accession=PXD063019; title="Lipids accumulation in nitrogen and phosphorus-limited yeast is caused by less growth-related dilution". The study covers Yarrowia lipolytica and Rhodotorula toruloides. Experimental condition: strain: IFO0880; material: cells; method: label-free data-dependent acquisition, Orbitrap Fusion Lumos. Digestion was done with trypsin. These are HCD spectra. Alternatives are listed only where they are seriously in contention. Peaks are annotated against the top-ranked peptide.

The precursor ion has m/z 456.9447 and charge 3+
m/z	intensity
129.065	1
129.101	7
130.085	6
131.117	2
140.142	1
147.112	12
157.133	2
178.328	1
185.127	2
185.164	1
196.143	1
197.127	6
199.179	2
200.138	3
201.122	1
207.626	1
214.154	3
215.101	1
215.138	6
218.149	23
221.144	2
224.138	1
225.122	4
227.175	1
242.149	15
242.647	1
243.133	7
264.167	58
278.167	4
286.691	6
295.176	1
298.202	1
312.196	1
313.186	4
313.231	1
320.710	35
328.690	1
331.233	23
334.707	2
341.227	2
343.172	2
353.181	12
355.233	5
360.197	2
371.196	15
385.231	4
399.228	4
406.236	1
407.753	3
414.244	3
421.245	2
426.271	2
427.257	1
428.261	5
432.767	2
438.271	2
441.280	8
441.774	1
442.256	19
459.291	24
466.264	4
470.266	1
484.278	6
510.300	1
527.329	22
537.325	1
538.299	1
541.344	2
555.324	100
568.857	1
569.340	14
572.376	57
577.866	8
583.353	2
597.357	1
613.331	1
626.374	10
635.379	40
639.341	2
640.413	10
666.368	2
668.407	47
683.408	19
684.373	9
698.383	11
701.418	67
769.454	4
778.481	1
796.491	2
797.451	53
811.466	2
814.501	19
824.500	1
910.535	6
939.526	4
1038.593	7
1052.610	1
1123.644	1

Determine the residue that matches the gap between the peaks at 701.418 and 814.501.
Difference 113.083, in line with leucine or isoleucine (L/I) (residue mass 113.084).

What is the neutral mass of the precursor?
Computed: 1367.812 Da. Method: (m/z − 1.00728) × 3.

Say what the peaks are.
147.112 (y1 +K); 218.149 (y2 +A); 331.233 (y3 +I); 459.291 (y4 +Q); 572.376 (y5 +L); 286.691 (y5^2); 701.418 (y6 +E); 814.501 (y7 +L); 407.753 (y7^2); 577.866 (y10^2 +RAL); 635.379 (y11^2 +D); 215.101 (b2 +VD); 555.324 (b5 +RAL); 278.167 (b5^2); 668.407 (b6 +L); 334.707 (b6^2); 797.451 (b7 +E); 399.228 (b7^2); 910.535 (b8 +L); 1038.593 (b9 +Q); 129.101 (y1-H2O); 130.085 (y1-NH3); 200.138 (y2-H2O); 201.122 (y2-NH3); 441.280 (y4-H2O); 683.408 (y6-H2O); 796.491 (y7-H2O); 568.857 (y10-H2O^2); 626.374 (y11-H2O^2); 538.299 (b5-NH3); 527.329 (a5); 640.413 (a6); 769.454 (a7); 157.133 (internal AL-CO); 185.127 (internal AL); 199.179 (internal LL-CO); 214.154 (internal LQ-CO); 215.138 (internal LE-CO); 225.122 (internal LE-H2O); 227.175 (internal LL); 242.149 (internal LQ); 243.133 (internal LE); 313.186 (internal QIA); 341.227 (internal RAL); 343.172 (internal DRA); 355.233 (internal LQI); 426.271 (internal LQIA); 427.257 (internal ALLE); 484.278 (internal LELQ)

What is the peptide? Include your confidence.
1. VDRALLELQIAK: very high, 99%

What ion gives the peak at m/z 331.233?
m/z: 331.233 | Ion: y3 | Description: the last 3 residues (IAK), charge 1+

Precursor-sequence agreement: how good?
The m/z should be 456.9452 in theory, so the error is -1.0 ppm.